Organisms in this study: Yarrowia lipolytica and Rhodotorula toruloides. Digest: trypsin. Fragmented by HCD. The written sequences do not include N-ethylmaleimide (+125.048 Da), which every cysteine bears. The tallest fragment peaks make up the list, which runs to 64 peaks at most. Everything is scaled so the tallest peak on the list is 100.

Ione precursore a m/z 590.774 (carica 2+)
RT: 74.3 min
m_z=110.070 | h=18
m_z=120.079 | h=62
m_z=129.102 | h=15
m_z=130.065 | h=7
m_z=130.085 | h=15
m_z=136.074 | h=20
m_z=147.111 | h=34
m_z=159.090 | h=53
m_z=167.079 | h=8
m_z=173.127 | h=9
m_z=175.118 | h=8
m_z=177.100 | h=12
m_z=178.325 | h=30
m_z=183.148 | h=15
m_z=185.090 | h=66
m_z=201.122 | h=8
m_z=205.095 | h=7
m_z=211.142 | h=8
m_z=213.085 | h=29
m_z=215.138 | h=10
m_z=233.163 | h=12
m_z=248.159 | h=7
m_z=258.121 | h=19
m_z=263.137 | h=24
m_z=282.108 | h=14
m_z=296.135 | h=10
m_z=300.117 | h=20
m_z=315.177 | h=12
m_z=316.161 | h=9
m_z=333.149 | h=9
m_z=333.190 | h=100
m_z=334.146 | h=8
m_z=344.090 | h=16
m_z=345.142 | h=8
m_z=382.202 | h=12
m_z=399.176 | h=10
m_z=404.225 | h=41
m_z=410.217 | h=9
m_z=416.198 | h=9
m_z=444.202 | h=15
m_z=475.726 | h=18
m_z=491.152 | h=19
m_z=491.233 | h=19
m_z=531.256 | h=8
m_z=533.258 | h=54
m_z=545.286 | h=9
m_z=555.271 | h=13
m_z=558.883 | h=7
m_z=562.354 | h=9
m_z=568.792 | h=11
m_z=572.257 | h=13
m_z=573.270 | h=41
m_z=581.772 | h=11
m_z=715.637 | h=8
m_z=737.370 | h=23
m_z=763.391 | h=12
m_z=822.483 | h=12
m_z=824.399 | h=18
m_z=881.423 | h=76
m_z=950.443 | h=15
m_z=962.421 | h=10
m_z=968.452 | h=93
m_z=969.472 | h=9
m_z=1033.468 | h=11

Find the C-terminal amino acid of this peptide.
It is lysine (K).

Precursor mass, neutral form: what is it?
Mass (neutral) 1179.533 Da, computed as (m/z − 1.00728) × 2.

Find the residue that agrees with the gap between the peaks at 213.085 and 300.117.
Measured gap 87.032 versus residue mass 87.032: a match to serine (S).

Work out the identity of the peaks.
y1 +K	147.111
y2 +W	333.190
y3 +A	404.225
y5 +FW	737.370
y6 +S	824.399
y7 +G	881.423
y8 +S	968.452
y9^2 +P	533.258
b2 +DP	213.085
b3 +S	300.117
y1-H2O	129.102
y1-NH3	130.085
y2-H2O	315.177
y2-NH3	316.161
y4-NH3	573.270
y8-H2O	950.443
y8-H2O^2	475.726
b3-H2O	282.108
a2	185.090
internal WA	258.121
internal WAW	444.202
Imm-F	120.079
Imm-W	159.090

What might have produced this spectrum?
DPSGSFWAWK [0.99]

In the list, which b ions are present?
b2 and b3.

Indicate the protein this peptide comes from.
Proteasome subunit alpha type (Rt10032_c05g2280, A0A511KD17, Rhodotorula toruloides), residues 155 to 164; the same sequence is also encoded elsewhere (other genes: 2).